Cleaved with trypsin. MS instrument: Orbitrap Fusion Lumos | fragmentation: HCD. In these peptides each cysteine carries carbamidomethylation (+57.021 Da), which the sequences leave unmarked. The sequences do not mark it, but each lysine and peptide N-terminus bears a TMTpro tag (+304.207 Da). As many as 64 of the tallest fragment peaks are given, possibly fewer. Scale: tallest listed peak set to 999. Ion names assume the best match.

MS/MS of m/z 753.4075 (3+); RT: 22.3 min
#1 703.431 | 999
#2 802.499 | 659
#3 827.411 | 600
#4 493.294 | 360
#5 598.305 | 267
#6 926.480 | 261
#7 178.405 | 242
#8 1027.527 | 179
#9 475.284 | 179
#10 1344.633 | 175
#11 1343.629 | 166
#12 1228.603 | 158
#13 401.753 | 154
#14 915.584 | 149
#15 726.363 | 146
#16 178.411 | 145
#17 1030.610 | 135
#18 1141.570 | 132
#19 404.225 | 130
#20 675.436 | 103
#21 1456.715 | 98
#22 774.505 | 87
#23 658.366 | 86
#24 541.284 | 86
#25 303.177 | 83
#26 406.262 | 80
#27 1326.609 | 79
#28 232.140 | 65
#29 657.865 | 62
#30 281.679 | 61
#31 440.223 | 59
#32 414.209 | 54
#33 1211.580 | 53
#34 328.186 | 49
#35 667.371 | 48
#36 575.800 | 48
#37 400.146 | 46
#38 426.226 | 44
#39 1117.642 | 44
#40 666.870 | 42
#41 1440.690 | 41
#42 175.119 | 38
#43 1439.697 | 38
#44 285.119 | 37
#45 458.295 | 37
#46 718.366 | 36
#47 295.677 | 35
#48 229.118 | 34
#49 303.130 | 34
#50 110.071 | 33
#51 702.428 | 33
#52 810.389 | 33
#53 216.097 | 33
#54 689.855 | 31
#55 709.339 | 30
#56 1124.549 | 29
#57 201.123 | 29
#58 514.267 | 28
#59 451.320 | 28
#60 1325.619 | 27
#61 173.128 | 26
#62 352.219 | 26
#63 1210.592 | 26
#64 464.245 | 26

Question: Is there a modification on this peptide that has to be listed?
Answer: The answer is no.

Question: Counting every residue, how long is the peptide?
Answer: Its length is 19 residues.

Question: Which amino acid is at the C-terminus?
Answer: R, arginine.

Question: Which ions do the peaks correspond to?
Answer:
m/z 110.071: imm H
m/z 173.128: int(TV-CO)
m/z 175.119: y1
m/z 201.123: int(TV)
m/z 216.097: int(NT)
m/z 229.118: int(LD)
m/z 232.140: y2
m/z 285.119: int(SNT-H2O)
m/z 303.130: int(SNT)
m/z 303.177: y3
m/z 328.186: int(VLD)
m/z 404.225: y4
m/z 406.262: b1
m/z 414.209: y8²⁺
m/z 475.284: b2-H2O
m/z 493.294: b2
m/z 514.267: y10²⁺
m/z 541.284: y5
m/z 598.305: y6
m/z 675.436: a4
m/z 703.431: b4
m/z 709.339: y7-NH3
m/z 726.363: y7
m/z 774.505: a5
m/z 802.499: b5
m/z 810.389: y8-NH3
m/z 827.411: y8
m/z 915.584: b6
m/z 926.480: y9
m/z 1027.527: y10
m/z 1030.610: b7
m/z 1117.642: b8
m/z 1124.549: y11-NH3
m/z 1141.570: y11
m/z 1210.592: y12-H2O
m/z 1211.580: y12-NH3
m/z 1228.603: y12
m/z 1325.619: y13-H2O
m/z 1326.609: y13-NH3
m/z 1343.629: y13
m/z 1344.633: y13 13C
m/z 1439.697: y14-NH3
m/z 1440.690: y14-NH3 13C
m/z 1456.715: y14

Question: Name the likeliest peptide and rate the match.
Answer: TSPLVLDSNTVTQGHTAGR, probability 0.99

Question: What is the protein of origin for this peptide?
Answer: Transmembrane protein 131 (TMEM131, Q92545), residues 1260 to 1278.